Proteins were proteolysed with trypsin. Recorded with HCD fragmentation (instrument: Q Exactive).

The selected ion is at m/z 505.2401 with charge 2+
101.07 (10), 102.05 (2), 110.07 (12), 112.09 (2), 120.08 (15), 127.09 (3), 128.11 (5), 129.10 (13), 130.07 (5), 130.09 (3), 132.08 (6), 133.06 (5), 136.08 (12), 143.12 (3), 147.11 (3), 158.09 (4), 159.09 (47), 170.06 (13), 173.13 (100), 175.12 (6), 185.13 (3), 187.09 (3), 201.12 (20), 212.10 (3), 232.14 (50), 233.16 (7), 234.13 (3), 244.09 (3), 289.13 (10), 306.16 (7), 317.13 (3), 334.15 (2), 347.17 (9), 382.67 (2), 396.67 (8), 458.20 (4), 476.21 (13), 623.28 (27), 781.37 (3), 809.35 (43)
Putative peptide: TVWFEDGR (very strong, 99%)
Formula: C46H64N12O14; Precursor error: -0.8 ppm; Matched intensity: 73%; Measured neutral mass: 1008.466 Da; Order not shown by the fragments: T1-V2
Explained peaks:
101.07 10 ?
102.05 2 immonium E
110.07 12 ?
112.09 2 immonium R-NH3
120.08 15 immonium F
127.09 3 ?
128.11 5 ?
129.10 13 ?
130.07 5 ?
130.09 3 ?
132.08 6 ?
133.06 5 ?
136.08 12 ?
143.12 3 ?
147.11 3 ?
158.09 4 y1-NH3
159.09 47 immonium W
170.06 13 ?
173.13 100 a2
175.12 6 y1
185.13 3 ?
187.09 3 ?
201.12 20 b2
212.10 3 ?
232.14 50 y2
233.16 7 ?
234.13 3 ?
244.09 3 ?
289.13 10 ?
306.16 7 int. WF-CO
317.13 3 ?
334.15 2 int. WF
347.17 9 y3
382.67 2 ?
396.67 8 y6-NH3²⁺
458.20 4 y4-H2O
476.21 13 y4
623.28 27 y5
781.37 3 ?
809.35 43 y6